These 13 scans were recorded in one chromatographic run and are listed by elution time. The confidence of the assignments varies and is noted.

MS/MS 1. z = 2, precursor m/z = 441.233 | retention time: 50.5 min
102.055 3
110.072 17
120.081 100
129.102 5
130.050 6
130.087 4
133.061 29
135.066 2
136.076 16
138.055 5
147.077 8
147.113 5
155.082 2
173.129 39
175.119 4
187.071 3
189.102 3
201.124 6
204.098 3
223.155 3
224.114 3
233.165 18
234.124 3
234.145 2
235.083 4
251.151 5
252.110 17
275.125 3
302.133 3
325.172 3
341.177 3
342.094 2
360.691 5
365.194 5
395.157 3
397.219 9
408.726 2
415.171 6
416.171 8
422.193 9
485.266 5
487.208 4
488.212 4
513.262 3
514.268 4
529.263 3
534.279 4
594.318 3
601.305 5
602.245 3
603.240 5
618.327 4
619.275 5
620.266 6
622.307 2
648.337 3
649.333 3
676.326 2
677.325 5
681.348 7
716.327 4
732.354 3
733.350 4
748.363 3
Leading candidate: SIFHHIQ
Conf.: low
Fragment ions: 110.072 Imm-H, 120.081 Imm-F, 130.050 y1-NH3, 147.077 y1, 173.129 a2, 201.124 b2, 223.155 internal HI-CO, 234.124 b4-H2O++, 251.151 internal HI, 275.125 internal HH, 341.177 y5++, 397.219 y3, 422.193 internal FHH, 534.279 y4, 594.318 a5, 622.307 b5, 681.348 y5

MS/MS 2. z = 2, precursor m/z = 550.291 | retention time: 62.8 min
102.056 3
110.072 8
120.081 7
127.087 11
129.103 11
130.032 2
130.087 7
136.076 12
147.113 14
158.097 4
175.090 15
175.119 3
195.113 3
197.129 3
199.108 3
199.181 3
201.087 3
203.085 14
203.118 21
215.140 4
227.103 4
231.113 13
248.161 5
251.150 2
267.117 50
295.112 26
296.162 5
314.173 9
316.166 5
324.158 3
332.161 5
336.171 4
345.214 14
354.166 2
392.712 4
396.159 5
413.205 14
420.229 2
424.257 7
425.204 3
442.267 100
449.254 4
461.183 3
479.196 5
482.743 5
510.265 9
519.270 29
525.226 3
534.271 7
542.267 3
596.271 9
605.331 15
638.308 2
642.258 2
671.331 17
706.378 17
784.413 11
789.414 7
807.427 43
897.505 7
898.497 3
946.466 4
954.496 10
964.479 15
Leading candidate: AMIIHNC[Carbamidomethyl]LK
Conf.: high
Explained intensity: 19%
Fragment ions: 110.072 Imm-H, 129.103 y1-H2O, 130.087 y1-NH3, 147.113 y1, 175.090 a2, 203.085 b2, 336.171 y5++, 392.712 y6++, 420.229 y3, 449.254 y7++, 534.271 y4, 671.331 y5, 784.413 y6, 897.505 y7

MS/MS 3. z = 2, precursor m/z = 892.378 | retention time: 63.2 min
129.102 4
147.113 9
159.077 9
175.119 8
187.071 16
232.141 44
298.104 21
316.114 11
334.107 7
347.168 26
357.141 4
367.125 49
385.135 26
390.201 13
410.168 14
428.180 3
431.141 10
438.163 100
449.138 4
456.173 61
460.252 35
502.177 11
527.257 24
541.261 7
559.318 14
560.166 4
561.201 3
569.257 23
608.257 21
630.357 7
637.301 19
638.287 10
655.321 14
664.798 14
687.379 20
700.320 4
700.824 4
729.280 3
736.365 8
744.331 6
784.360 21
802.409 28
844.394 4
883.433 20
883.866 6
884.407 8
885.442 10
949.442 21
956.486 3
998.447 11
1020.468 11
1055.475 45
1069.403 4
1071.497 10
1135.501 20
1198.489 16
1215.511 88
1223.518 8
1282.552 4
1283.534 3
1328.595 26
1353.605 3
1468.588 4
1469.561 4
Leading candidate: EGES[Dehydrated]AIC[Carbamidomethyl]GDVEQHNEK
Conf.: fairly high
Explained intensity: 66%
From protein: Cytokine receptor-like factor 3 (CRLF3, A0A8V1ADY2)
Position in protein: 122-137
Species: Gallus gallus
Fragment ions: 129.102 y1-H2O, 147.113 y1, 159.077 a2, 187.071 b2, 298.104 b3-H2O, 316.114 b3, 357.141 a4, 367.125 b4-H2O, 385.135 b4, 390.201 y3, 428.180 a5, 438.163 b5-H2O, 456.173 b5, 527.257 y4, 541.261 a6, 569.257 b6, 608.257 y10++, 637.301 y5-H2O, 638.287 y5-NH3, 655.321 y5, 664.798 y11++, 700.320 y12++, 700.824 y12++ M+1, 729.280 b7, 784.360 y6, 883.433 y7, 883.866 parent-NH3++, 998.447 y8, 1055.475 y9, 1198.489 y10-NH3, 1215.511 y10, 1328.595 y11

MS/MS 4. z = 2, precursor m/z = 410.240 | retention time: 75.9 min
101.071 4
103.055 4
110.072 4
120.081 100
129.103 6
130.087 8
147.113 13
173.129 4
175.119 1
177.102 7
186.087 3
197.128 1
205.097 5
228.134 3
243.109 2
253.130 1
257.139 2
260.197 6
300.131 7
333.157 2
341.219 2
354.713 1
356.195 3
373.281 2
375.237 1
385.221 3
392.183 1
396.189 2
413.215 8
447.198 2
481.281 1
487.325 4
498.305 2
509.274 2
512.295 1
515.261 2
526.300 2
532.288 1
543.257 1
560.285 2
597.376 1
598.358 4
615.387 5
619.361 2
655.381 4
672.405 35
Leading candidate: FGQNLIK
Conf.: high
Explained intensity: 86%
From protein: Bis(5'-adenosyl)-triphosphatase (FHIT, A0A8V0Z9S7)
Position in protein: 35-41
Species: Gallus gallus
Fragment ions: 101.071 Imm-Q, 120.081 Imm-F, 129.103 y1-H2O, 130.087 y1-NH3, 147.113 y1, 177.102 a2, 186.087 internal GQ, 205.097 b2, 228.134 internal NL, 243.109 internal QN, 260.197 y2, 300.131 internal GQN, 333.157 b3, 341.219 internal NLI, 356.195 internal QNL, 373.281 y3, 413.215 internal GQNL, 447.198 b4, 487.325 y4, 532.288 a5, 543.257 b5-NH3, 560.285 b5, 598.358 y5-NH3, 615.387 y5, 655.381 y6-NH3, 672.405 y6

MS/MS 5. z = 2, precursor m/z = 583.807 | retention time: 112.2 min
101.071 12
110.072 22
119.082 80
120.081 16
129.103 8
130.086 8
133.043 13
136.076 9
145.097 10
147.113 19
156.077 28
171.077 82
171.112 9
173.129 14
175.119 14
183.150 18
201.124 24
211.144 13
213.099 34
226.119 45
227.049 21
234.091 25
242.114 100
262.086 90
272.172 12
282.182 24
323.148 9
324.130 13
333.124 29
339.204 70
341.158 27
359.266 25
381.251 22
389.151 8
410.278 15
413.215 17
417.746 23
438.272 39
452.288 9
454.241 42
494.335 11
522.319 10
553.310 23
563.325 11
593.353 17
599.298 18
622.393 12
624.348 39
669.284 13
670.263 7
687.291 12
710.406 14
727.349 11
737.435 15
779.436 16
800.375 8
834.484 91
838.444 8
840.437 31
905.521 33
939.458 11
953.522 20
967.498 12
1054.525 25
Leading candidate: TC[Carbamidomethyl]APLAVLQGH
Conf.: fairly high
Explained intensity: 41%
Fragment ions: 101.071 Imm-Q, 110.072 Imm-H, 133.043 Imm-C(cam), 156.077 y1, 213.099 y2, 234.091 a2, 262.086 b2, 282.182 internal APL, 323.148 y3-H2O, 324.130 y3-NH3, 333.124 b3, 341.158 y3, 381.251 internal PLAV, 417.746 y8++, 454.241 y4, 494.335 internal PLAVL, 553.310 y5, 622.393 internal PLAVLQ, 624.348 y6, 737.435 y7, 834.484 y8, 905.521 y9

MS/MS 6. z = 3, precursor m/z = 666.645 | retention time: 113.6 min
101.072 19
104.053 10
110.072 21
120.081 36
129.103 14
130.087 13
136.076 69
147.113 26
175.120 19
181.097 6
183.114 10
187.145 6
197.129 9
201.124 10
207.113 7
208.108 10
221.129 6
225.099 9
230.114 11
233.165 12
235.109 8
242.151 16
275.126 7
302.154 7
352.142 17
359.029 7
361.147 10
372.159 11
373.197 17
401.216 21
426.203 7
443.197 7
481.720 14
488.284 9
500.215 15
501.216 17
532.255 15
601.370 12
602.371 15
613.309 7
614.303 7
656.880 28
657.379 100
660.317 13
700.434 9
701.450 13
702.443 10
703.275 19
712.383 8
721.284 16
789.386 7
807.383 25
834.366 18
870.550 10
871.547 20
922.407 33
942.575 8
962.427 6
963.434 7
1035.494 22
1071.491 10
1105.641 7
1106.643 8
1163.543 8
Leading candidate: HHQC[Carbamidomethyl]GTIQLDFQMPER isolated at M+1
Conf.: high
Explained intensity: 37%
From protein: Probable threonine--tRNA ligase, cytoplasmic (TARS2, A0A8V1AKI4)
Position in protein: 525-540
Species: Gallus gallus
Fragment ions: 101.072 Imm-Q, 104.053 Imm-M, 110.072 Imm-H, 120.081 Imm-F, 175.120 y1, 275.126 b2, 352.142 b6-H2O++, 361.147 b6++, 401.216 y3, 481.720 b8++, 532.255 y4, 660.317 y5, 703.275 b6-H2O, 721.284 b6, 789.386 y6-H2O, 807.383 y6, 834.366 b7, 922.407 y7, 962.427 b8, 963.434 b8 M+1, 1035.494 y8, 1163.543 y9

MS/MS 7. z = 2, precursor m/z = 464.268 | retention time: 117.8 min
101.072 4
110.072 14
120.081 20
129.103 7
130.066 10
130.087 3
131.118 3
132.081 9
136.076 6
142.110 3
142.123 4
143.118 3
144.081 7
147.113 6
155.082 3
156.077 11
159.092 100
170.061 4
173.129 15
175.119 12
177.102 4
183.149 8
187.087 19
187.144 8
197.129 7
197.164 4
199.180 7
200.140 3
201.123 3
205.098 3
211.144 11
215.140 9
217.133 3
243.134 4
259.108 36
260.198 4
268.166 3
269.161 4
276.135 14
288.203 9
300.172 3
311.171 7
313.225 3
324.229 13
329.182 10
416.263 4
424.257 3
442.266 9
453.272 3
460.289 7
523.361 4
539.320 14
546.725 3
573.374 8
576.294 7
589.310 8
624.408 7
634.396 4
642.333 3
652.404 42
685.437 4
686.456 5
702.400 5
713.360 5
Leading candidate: KAEPLLWA
Conf.: fairly high
Explained intensity: 37%
From protein: Cysteine and histidine-rich domain-containing protein 1 (CHORDC1, Q5ZML4)
Position in protein: 306-313
Species: Gallus gallus
Fragment ions: 159.092 Imm-W, 200.140 b2, 276.135 y2, 311.171 b3-H2O, 324.229 internal PLL, 329.182 b3, 453.272 internal EPLL, 539.320 b5, 624.408 a6, 634.396 b6-H2O, 652.404 b6

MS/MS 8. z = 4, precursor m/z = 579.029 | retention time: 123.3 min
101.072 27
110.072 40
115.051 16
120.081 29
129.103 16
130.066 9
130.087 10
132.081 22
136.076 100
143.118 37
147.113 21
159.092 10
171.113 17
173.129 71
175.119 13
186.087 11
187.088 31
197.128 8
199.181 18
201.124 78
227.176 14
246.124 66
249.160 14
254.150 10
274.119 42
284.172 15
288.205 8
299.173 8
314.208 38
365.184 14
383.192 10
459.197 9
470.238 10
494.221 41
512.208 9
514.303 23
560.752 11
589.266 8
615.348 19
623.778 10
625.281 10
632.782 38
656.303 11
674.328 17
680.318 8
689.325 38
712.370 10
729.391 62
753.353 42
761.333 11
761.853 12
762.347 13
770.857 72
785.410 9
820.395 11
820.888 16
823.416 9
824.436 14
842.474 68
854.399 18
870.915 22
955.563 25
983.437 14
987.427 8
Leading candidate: SWQGITVYLSGHETPGEGEHK isolated at M+1
Conf.: high
Explained intensity: 63%
From protein: 5'-3' exoribonuclease 1 (XRN1, A0A8V0YLM3)
Position in protein: 160-180
Species: Gallus gallus
Fragment ions: 101.072 Imm-Q, 110.072 Imm-H, 129.103 y1-H2O, 130.087 y1-NH3, 136.076 Imm-Y, 143.118 internal GI-CO, 147.113 y1, 159.092 Imm-W, 171.113 internal GI, 173.129 internal TV-CO, 186.087 internal QG, 201.124 internal TV, 246.124 a2, 274.119 b2, 284.172 y2, 299.173 internal QGI, 314.208 internal ITV, 459.197 b4, 470.238 y4, 560.752 y10++, 589.266 y11++, 623.778 y12-H2O++, 632.782 y12++, 656.303 y6, 680.318 y13-H2O++, 689.325 y13++, 753.353 y7, 761.853 y14-H2O++, 762.347 y14-NH3++, 770.857 y14++, 820.395 y15++, 854.399 y8, 870.915 y16++, 983.437 y9

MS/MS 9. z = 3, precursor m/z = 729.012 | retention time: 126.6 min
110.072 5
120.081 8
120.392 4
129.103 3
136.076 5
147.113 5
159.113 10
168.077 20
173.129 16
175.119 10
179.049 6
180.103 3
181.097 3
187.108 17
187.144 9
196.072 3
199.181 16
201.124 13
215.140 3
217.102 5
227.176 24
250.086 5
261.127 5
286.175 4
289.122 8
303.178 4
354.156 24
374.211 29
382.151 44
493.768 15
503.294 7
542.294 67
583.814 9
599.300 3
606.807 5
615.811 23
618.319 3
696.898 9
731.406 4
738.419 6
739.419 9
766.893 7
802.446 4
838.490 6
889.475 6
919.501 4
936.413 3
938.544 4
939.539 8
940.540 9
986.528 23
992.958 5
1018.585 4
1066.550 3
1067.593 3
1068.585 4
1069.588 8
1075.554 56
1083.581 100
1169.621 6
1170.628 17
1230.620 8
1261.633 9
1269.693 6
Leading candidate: TVIANSFMHC[Carbamidomethyl]GTTSDQFLR
Conf.: very low
Fragment ions: 110.072 Imm-H, 120.081 Imm-F, 173.129 a2, 175.119 y1, 201.124 b2, 936.413 y16++, 992.958 y17++

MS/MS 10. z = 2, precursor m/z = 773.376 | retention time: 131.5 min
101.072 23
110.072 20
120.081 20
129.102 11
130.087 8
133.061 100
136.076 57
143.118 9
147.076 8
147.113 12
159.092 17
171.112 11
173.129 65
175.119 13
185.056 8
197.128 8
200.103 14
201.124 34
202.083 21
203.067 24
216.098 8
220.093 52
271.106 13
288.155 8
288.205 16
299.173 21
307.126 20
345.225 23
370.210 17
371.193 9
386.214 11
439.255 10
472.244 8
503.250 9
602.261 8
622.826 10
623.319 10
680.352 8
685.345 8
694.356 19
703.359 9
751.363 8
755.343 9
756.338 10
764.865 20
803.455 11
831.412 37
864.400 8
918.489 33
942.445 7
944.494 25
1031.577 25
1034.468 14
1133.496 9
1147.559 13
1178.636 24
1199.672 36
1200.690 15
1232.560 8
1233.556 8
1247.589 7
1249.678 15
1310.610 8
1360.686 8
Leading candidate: WDSNVIHSFDIGR
Conf.: fairly high
Explained intensity: 19%
From protein: StAR related lipid transfer domain containing 10 (A0A8V0XCG4)
Position in protein: 101-113
Species: Gallus gallus
Fragment ions: 110.072 Imm-H, 120.081 Imm-F, 159.092 Imm-W, 175.119 y1, 345.225 y3, 602.261 b5, 622.826 y11++, 694.356 y6, 764.865 parent-NH3++, 831.412 y7, 944.494 y8

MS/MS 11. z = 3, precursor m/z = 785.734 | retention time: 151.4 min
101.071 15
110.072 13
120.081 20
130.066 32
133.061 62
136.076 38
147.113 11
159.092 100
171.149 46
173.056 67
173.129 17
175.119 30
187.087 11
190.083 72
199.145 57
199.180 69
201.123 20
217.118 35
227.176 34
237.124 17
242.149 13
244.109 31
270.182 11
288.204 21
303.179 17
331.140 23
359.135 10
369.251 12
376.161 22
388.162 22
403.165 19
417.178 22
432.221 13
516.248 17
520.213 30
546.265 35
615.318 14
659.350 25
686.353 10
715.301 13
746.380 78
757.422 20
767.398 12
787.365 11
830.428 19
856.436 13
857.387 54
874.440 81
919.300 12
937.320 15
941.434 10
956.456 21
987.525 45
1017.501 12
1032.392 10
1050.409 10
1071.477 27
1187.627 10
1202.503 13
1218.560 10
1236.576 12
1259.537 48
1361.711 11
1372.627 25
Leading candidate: LISATDTQYSSSLLQSLNEQR isolated at M+1
Conf.: high
Explained intensity: 31%
Fragment ions: 101.071 Imm-Q, 136.076 Imm-Y, 175.119 y1, 199.180 a2, 227.176 b2, 303.179 y2, 432.221 y3, 546.265 y4, 659.350 y5, 746.380 y6, 830.428 b8, 856.436 y7-H2O, 874.440 y7, 987.525 y8, 1236.576 b12-H2O, 1361.711 y12

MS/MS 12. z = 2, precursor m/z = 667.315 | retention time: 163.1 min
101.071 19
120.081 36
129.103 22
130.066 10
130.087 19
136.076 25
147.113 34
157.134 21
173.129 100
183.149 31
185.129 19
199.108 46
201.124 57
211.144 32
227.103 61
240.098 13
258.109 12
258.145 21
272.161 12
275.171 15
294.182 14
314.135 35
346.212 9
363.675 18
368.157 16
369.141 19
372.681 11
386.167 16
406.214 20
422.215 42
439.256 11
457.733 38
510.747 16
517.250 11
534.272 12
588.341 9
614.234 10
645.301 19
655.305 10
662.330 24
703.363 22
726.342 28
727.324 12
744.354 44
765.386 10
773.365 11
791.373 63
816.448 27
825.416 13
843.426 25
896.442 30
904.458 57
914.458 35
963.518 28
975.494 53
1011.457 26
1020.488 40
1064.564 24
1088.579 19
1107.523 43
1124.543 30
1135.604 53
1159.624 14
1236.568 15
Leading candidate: PESPEEEEIFK
Conf.: fairly high
Explained intensity: 23%
Fragment ions: 120.081 Imm-F, 129.103 y1-H2O, 130.087 y1-NH3, 147.113 y1, 199.108 a2, 227.103 b2, 294.182 y2, 314.135 b3, 510.747 y8++, 614.234 internal PEEEE, 1020.488 y8, 1107.523 y9, 1236.568 y10

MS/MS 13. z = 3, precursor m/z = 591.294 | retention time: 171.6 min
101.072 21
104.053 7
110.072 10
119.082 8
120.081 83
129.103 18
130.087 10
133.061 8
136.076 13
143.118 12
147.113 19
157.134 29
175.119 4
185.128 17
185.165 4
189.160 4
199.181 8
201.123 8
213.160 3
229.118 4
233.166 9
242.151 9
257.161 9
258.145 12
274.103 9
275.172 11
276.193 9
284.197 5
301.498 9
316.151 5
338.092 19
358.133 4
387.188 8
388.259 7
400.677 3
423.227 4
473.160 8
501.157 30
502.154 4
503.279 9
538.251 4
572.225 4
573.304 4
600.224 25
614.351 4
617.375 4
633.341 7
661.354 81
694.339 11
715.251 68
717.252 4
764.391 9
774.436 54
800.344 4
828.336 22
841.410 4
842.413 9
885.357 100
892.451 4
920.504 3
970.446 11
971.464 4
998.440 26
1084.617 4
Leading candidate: C[Pyro-carbamidomethyl]GHYVDIGILASDLQK
Conf.: medium
Fragment ions: 101.072 Imm-Q, 110.072 Imm-H, 129.103 y1-H2O, 130.087 y1-NH3, 136.076 Imm-Y, 147.113 y1, 157.134 internal LA-CO, 185.128 internal LA, 201.123 internal DI-CO, 229.118 internal DI, 242.151 internal LQ, 257.161 y2-H2O, 258.145 y2-NH3, 274.103 internal ASD, 275.172 y2, 284.197 internal IGI, 316.151 internal SDL, 338.092 b3, 358.133 b6++, 387.188 internal LASD, 388.259 y3, 473.160 a4, 501.157 b4, 503.279 y4, 600.224 b5, 661.354 y6, 715.251 b6, 774.436 y7, 800.344 a7, 828.336 b7, 885.357 b8, 970.446 a9, 998.440 b9

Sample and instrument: Conditions of this sample: organism: Gallus gallus; fraction: high-pH fraction 7. Cleaved with trypsin. Fragmentation by HCD; spectra measured on Q Exactive.